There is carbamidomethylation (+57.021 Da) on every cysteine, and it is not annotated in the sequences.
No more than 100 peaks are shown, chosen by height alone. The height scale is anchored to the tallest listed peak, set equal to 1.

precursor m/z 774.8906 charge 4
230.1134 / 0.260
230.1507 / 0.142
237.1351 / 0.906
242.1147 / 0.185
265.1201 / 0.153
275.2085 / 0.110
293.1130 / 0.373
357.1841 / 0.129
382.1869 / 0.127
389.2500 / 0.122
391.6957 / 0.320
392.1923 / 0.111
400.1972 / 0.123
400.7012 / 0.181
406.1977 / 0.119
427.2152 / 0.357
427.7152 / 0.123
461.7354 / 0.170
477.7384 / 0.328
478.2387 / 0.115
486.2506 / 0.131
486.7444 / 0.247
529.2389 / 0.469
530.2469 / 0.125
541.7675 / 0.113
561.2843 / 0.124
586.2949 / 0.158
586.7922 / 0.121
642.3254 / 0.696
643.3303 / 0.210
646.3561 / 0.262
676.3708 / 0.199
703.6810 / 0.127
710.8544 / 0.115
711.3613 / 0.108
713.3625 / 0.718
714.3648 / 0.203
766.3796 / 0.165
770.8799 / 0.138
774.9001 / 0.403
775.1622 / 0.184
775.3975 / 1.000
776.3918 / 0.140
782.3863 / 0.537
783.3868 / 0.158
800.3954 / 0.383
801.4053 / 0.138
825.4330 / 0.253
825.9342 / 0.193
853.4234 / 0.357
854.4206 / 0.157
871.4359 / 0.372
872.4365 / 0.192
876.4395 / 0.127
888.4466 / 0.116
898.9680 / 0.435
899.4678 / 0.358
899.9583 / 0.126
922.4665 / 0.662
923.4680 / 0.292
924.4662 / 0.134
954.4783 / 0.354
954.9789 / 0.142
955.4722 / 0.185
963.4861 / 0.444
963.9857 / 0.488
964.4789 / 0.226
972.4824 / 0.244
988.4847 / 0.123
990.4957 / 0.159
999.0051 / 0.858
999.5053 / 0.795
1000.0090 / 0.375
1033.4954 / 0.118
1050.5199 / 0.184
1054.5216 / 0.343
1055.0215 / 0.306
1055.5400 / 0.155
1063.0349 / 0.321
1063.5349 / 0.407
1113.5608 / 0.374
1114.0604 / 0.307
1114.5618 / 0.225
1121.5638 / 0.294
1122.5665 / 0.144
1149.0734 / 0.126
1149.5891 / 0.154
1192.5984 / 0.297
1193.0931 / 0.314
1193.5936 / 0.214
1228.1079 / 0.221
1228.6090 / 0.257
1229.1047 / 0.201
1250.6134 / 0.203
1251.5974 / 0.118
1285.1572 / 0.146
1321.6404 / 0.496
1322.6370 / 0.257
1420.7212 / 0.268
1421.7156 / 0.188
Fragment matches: 275.21: y2 +KK; 389.25: y3 +N; 646.36: y5 +EQ; 922.47: y7 +FE; 461.74: y7^2; 1050.52: y8 +Q; 1121.56: y9 +A; 561.28: y9^2; 1250.61: y10 +E; 1321.64: y11 +A; 1420.72: y12 +V; 710.85: y12^2; 888.45: b16^2; 988.48: b18^2 +AE; 1033.50: y8-NH3; 766.38: y13-NH3^2; 406.20: int(LYE); 711.36: y12^2+i; 923.47: y7+i; 924.47: y7+2i; 1122.57: y9+i; 1322.64: y11+i; 1421.72: y12+i
Best hit: HLYEIASSTQAEFAKVAEAQFEEQNKK - fairly high
Mods: none | Chemical formula: C137H210N36O46 | Calculated monoisotopic mass: 3095.5200 Da | Share of listed intensity explained: 18% | Bonds covered: 9 of 26 | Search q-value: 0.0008

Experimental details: The sample was prepared from Burkholderia sp. H5.7(2011). The sample: strain: SRS-46; genome: SAMN08567954; material: cells; treatment: uranyl nitrate; dose: 1000 µM uranium; time: 1 day; medium: 4 M medium with 0.04% yeast extract. The protease here was trypsin. Instrument for these spectra: Q Exactive.